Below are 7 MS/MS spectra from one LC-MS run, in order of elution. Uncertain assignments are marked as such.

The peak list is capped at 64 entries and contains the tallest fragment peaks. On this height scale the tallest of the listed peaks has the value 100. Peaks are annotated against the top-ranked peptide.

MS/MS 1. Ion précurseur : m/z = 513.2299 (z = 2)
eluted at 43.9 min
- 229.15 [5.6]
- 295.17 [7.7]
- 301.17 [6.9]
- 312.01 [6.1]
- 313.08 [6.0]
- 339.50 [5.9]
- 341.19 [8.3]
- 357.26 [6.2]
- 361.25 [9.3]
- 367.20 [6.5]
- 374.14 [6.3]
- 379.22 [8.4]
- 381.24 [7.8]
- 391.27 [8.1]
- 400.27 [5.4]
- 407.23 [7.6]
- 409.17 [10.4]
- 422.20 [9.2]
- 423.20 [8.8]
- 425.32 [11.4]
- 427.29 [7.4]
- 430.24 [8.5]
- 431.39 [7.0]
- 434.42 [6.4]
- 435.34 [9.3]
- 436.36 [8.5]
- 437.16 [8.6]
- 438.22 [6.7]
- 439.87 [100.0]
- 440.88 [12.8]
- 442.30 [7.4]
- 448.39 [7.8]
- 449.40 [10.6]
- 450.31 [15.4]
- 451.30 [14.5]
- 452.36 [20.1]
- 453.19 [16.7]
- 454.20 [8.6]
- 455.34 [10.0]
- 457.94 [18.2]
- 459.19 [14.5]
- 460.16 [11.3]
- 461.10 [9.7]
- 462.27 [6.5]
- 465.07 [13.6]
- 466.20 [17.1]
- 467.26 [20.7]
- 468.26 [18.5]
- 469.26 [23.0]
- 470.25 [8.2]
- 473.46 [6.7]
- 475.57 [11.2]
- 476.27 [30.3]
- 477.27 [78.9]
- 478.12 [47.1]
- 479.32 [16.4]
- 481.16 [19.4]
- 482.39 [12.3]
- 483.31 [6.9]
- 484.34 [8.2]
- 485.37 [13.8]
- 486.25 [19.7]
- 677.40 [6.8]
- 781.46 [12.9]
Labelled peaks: y5 at 477.27, b4 at 391.27, b8 at 677.40, b5-H2O at 430.24
ID: SSSEGTAGSSR (prob. 0.90)
Elemental formula: C37H64N14O20 | Species: Homo sapiens | Observed mass: 1024.445 Da | Residues whose order the peaks leave open: S1-E4, G5-T6, A7-G8, S9-R11

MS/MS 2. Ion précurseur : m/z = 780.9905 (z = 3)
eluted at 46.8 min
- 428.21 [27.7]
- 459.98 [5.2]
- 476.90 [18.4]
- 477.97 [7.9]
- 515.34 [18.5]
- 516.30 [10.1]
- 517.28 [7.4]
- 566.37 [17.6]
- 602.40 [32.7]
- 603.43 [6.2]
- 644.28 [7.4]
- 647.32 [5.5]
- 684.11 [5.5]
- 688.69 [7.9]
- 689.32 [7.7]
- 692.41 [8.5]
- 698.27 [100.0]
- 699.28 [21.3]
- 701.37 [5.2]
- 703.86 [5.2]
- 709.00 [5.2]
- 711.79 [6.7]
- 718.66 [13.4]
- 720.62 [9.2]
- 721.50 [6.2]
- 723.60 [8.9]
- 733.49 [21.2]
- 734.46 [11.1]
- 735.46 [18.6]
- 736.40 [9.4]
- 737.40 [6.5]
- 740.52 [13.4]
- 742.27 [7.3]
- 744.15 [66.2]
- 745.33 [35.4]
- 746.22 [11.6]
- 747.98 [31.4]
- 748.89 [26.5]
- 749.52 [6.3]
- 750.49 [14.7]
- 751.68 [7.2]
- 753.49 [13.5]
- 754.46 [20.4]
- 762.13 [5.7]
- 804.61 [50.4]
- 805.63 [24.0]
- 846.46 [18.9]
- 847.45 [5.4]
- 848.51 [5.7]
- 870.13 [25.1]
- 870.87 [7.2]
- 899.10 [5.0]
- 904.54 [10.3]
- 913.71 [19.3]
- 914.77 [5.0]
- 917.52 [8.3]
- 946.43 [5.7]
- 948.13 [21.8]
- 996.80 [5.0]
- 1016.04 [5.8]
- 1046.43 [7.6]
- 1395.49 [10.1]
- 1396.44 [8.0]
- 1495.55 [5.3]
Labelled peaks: y4 at 428.21, y5 +S at 515.34, y6 +S at 602.40, y7 +M at 733.49, y8 +L at 846.46, b12 2+ at 698.27, b13 +V at 1495.55, b13 2+ at 747.98, b14 2+ +L at 804.61, b16 2+ +MS at 913.71, b19-H2O 2+ at 1046.43, y6 iso1 at 603.43, y7 iso1 at 734.46, y8 iso1 at 847.45
ID: APY[+79.9663]TC[+58.0055]GGDSDQYVLMSSPVGR (prob. 0.70); else APYT[+79.9663]C[+58.0055]GGDSDQYVLMSSPVGR (prob. 0.10)
The doubt is over which residue is modified.
Observed mass: 2339.950 Da

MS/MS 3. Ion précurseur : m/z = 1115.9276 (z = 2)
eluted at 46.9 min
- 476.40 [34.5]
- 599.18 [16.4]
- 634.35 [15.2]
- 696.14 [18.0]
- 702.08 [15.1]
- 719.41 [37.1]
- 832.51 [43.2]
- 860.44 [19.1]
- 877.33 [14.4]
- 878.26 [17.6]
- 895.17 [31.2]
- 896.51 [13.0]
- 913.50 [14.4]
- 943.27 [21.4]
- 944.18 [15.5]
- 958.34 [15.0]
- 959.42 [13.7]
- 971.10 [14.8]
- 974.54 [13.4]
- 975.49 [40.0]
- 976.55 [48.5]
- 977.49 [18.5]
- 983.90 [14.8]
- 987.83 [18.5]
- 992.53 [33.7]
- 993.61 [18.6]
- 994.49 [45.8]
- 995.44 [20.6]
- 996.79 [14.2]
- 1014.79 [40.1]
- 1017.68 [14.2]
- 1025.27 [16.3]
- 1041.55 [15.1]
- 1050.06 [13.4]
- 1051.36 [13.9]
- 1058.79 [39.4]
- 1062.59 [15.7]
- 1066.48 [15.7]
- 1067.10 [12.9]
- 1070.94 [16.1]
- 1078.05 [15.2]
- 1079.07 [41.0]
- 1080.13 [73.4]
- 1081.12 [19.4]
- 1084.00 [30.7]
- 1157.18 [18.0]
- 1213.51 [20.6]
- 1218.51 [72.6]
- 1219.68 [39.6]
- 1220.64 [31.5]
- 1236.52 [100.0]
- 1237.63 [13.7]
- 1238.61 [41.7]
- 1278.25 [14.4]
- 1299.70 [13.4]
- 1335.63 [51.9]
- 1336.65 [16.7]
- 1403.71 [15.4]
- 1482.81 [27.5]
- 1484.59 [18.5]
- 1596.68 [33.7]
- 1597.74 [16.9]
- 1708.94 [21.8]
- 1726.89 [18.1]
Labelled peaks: y4 at 476.40, y5 +Y[+79.9663] at 719.41, y6 +L at 832.51, y10 at 1336.65, y12 +NM[+15.9949] at 1597.74, y13 +E at 1726.89, y17 2+ at 1058.79, b6 at 634.35, b9 +NM[+15.9949]V at 994.49, b11 +ED at 1238.61, y7-H2O at 975.49, b8-H2O at 877.33, b9-H2O or y7-NH3 at 976.55, b9 iso1 at 995.44
ID: DSSSQENM[+15.9949]VEDC[+58.0055]LY[+79.9663]ETVK (prob. 0.85)
Species: Homo sapiens | Observed mass: 2229.841 Da

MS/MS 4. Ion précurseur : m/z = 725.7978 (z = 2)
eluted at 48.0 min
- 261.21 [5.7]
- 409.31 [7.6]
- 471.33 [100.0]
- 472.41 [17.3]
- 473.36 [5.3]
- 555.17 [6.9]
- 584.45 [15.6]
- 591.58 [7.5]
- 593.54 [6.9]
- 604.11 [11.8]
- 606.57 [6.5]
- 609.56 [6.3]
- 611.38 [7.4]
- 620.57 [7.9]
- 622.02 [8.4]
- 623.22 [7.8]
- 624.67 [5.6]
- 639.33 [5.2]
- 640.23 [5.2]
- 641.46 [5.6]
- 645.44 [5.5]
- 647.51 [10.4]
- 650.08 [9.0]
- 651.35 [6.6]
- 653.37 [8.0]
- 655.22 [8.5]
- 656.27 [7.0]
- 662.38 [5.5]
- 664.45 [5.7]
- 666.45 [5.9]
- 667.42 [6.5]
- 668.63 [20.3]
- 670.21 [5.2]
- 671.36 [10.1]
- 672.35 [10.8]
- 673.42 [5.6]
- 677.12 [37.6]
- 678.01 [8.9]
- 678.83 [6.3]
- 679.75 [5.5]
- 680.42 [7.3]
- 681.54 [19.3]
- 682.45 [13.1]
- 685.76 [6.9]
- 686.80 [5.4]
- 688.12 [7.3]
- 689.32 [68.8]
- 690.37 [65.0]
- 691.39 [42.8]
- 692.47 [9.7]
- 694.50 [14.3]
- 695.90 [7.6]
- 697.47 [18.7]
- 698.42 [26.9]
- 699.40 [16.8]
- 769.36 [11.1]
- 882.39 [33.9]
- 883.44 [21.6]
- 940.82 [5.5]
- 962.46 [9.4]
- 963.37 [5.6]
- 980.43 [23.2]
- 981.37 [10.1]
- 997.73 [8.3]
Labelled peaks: y2 +NK at 261.21, y4 +PI at 471.33, y5 +I at 584.45, y6 +I at 697.47, y8 +GY[Phospho] at 997.73, b8 at 980.43, y6-NH3 at 680.42, b7-H3PO4 at 769.36, b8-H3PO4 at 882.39, b8-H2O at 962.46, p-H3PO4 2+ at 677.12, y4 iso1 at 472.41, b8-H3PO4 iso1 at 883.44, b8 iso1 at 981.37
ID: GNS[Phospho]DGY[Phospho]IIPINK (prob. 0.90)
Elemental formula: C57H93N15O25P2 | Species: Homo sapiens | Observed mass: 1449.581 Da | Residues whose order the peaks leave open: G1-D4, G5-Y6, P9-I10, N11-K12

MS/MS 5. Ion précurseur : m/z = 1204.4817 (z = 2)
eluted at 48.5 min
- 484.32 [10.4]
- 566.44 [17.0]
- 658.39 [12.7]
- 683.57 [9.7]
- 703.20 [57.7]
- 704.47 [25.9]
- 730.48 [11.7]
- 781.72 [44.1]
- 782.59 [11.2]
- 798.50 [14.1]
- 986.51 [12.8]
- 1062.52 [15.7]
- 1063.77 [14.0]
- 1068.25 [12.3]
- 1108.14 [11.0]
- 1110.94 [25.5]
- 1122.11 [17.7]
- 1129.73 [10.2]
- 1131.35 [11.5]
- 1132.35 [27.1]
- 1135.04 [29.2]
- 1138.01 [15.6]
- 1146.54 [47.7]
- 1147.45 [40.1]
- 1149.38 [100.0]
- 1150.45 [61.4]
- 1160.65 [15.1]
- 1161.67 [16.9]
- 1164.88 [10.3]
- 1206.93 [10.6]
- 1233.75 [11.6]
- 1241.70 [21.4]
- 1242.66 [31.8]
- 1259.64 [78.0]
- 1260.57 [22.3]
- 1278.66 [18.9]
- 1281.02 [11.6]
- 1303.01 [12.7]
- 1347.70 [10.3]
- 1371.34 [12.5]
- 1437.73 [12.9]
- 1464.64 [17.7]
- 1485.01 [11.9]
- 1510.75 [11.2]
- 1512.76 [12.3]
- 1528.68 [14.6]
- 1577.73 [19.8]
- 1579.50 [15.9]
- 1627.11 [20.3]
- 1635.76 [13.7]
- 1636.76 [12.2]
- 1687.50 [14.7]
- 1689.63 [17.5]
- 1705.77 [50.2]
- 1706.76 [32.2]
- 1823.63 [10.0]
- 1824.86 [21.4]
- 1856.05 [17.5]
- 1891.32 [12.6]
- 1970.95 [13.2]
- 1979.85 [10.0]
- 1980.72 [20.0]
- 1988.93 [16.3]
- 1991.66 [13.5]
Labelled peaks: y6 at 703.20, y9 +DDE at 1062.52, y10 +S at 1149.38, y13 +SDI at 1464.64, y14 +D at 1579.50, y16 +DE at 1823.63, y18 +GV at 1979.85, b11 at 1146.54, b12 +I at 1259.64, b16 at 1705.77, b19 +PSV at 1988.93, y10-H2O at 1131.35, b12-H2O at 1241.70, b19-H2O at 1970.95, b11 iso1 at 1147.45, y10 iso1 at 1150.45, b12 iso1 at 1260.57, b16 iso1 at 1706.76
ID: SVIEGVDEDSDISDDEPSVY[Phospho]SA (prob. 0.85); else SVIEGVDEDSDISDDEPSVYS[Phospho]A (prob. 0.05)
The doubt is over which residue is modified.
Elemental formula: C96H147N22O48P | Species: Homo sapiens | Observed mass: 2406.949 Da | Residues whose order the peaks leave open: S1-E4, G5-V6, D7-E8, S10-D11, D14-E16, P17-V19, Y20-A22

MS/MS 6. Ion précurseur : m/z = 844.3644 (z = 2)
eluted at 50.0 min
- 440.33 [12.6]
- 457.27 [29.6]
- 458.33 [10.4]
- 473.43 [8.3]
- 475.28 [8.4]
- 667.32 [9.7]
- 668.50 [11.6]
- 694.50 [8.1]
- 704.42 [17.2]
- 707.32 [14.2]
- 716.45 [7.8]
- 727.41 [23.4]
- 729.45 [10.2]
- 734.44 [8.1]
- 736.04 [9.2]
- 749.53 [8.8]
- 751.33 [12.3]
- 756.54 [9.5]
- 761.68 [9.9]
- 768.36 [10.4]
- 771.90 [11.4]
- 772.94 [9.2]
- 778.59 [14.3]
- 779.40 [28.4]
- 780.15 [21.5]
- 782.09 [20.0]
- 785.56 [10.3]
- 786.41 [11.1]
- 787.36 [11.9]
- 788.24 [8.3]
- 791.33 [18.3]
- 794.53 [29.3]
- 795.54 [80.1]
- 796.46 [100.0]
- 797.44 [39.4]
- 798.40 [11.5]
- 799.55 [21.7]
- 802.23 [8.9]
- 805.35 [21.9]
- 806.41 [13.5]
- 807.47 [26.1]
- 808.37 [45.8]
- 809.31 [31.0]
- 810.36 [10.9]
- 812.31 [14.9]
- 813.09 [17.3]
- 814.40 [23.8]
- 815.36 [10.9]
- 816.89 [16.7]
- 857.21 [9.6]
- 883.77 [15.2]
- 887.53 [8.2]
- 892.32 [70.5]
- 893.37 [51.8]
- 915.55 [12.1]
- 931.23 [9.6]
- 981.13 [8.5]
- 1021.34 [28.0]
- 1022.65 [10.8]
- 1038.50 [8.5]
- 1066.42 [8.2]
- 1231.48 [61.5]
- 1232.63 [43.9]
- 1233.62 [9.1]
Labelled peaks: y6 at 805.35, y7 +S at 892.32, y8 +E at 1021.34, y10 +PL at 1231.48, b4 at 457.27, b6 +PL at 667.32, b7 +E at 796.46, y6-H3PO4 at 707.32, b4-NH3 at 440.33, b7-NH3 at 779.40, p-H3PO4 2+ at 795.54, b4 iso1 at 458.33, b7 iso1 at 797.44, y6 iso1 at 806.41, y7 iso1 at 893.37, y10 iso1 at 1232.63
ID: TNLQPLEST[Phospho]QSQDF (prob. 0.80); else TNLQPLESTQS[Phospho]QDF (prob. 0.10)
The doubt is over which residue is modified.
Species: Homo sapiens | Observed mass: 1686.714 Da

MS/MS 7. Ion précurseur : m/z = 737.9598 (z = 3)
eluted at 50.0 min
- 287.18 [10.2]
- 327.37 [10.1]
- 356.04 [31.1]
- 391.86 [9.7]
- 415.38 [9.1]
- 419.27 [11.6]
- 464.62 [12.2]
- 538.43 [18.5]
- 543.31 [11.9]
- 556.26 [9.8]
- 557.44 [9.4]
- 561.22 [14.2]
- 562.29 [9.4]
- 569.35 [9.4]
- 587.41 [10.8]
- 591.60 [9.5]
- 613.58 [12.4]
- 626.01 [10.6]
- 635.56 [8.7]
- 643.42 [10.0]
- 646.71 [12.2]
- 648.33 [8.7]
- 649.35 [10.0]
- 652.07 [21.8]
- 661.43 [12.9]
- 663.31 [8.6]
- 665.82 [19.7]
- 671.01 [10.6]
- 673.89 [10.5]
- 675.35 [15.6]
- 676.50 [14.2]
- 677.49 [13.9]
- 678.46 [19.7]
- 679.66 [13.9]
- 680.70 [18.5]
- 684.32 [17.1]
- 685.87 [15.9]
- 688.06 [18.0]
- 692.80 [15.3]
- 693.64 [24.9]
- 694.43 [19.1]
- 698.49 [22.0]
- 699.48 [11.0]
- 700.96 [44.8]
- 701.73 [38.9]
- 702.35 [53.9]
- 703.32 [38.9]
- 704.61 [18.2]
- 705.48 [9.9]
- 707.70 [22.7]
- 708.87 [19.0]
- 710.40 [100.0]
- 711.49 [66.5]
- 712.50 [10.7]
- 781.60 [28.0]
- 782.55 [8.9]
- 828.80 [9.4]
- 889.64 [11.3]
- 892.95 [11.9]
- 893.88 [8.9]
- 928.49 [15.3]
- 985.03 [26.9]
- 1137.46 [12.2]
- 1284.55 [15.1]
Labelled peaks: y6 at 556.26, y8 +PG at 710.40, y8 2+ at 356.04, y9 +A at 781.60, y10 2+ +M[Oxidation] at 464.62, b5 at 561.22, b6 +S at 648.33, b9 +DY[Phospho]M at 1137.46, b10 +F at 1284.55, b14 2+ at 828.80, b16 2+ +AG at 892.95, b18 2+ +AI at 985.03, y11 2+ or y6-H2O at 538.43, y10 or b17 2+ at 928.49, y9 iso1 at 782.55
ID: DNDSESDY[Phospho]MFM[Oxidation]APGAGAIPK (prob. 0.85); else DNDSES[Phospho]DYMFM[Oxidation]APGAGAIPK (prob. 0.05)
The doubt is over which residue is modified.
Elemental formula: C90H135N22O37PS2 | Species: Homo sapiens | Observed mass: 2210.858 Da | Residues whose order the peaks leave open: D1-E5, D7-M9, P13-G14, A15-G16, A17-I18, P19-K20

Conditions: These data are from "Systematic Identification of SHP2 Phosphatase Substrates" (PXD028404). The sample originates from Homo sapiens. The study identifies direct substrates of the tyrosine phosphatase SHP2 (PTPN11) by combining three phosphoproteomic experiments in SHP2-knockout HEK293 cells re-expressing wild-type or substrate-trapping (C459S/D425A) SHP2 after EGF stimulation. The experiments are pull-down of the trapping mutant complex, global phosphotyrosine profiling, and an in vitro dephosphorylation assay of vanadate-released trapped substrates. DOK1 pull-downs were used for validation. EGF-stimulated HEK293 cells; tryptic digestion; phosphopeptides enriched by PolyMAC after immunoprecipitation, or by PT66 pY antibody plus PolyMAC for global analysis; LC-MS/MS on LTQ Orbitrap Velos; Proteome Discoverer 2.2. Experimental condition: strain: HEK293 SHP2 knockout; material: cells; genotype: wild-type SHP2; treatment: EGF; extract: global, PT66 phosphotyrosine antibody and PolyMAC enrichment. The peptides come from proteins digested with trypsin. Data were collected with CID fragmentation on LTQ Orbitrap Velos. Fragment masses are of low resolution, good to about 0.5 m/z.